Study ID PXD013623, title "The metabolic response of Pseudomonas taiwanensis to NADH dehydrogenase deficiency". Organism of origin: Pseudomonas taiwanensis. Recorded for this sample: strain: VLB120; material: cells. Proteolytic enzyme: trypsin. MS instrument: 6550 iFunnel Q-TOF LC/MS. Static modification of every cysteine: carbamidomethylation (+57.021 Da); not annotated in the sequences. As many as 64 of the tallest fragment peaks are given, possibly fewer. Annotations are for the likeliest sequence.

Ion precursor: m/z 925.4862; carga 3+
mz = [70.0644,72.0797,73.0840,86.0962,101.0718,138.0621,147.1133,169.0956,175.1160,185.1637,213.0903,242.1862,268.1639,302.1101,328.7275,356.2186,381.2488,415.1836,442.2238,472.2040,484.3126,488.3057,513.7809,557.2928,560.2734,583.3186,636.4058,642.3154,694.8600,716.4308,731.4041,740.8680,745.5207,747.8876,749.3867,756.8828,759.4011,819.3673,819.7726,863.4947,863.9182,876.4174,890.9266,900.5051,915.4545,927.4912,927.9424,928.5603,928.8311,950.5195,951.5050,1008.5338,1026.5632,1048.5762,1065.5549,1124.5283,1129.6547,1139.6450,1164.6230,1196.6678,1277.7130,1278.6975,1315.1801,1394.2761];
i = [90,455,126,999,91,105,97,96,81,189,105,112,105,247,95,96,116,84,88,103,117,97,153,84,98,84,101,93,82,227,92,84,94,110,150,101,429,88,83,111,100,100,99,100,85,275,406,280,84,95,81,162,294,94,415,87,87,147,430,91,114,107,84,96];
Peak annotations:
86.0962 → Imm-L/I
72.0797 → Imm-V
1164.6230 → y(11)
759.4011 → b(7)
1065.5549 → y(10)
1026.5632 → b(10)
927.4912 → b(9)
716.4308 → y(7)
1008.5338 → y(20)²⁺
513.7809 → b(10)²⁺
749.3867 → b(15)²⁺
1139.6450 → b(11)
381.2488 → PAVL internal
1277.7130 → y(12)
242.1862 → y(2)-H2O
863.4947 → y(8)
268.1639 → VPA internal
560.2734 → PDFTV internal
147.1133 → y(1)
169.0956 → AP internal
950.5195 → y(9)
642.3154 → b(6)-H2O
731.4041 → a(7)
1196.6678 → b(12)
70.0644 → Imm-P
740.8680 → b(15)-NH3²⁺
1315.1801 → y(26)-NH3²⁺
415.1836 → N[Deamidated]GEI internal
951.5050 → y(19)-NH3²⁺
Leading candidate: KAPDFTVPAVLGN[Deamidated]GEIVDSFNLASAIK
Conf.: fairly confident
Share of listed intensity explained: 59% | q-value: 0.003 | Order not shown by the fragments: K1-V7, P8-A9, N13-E15, N21-I26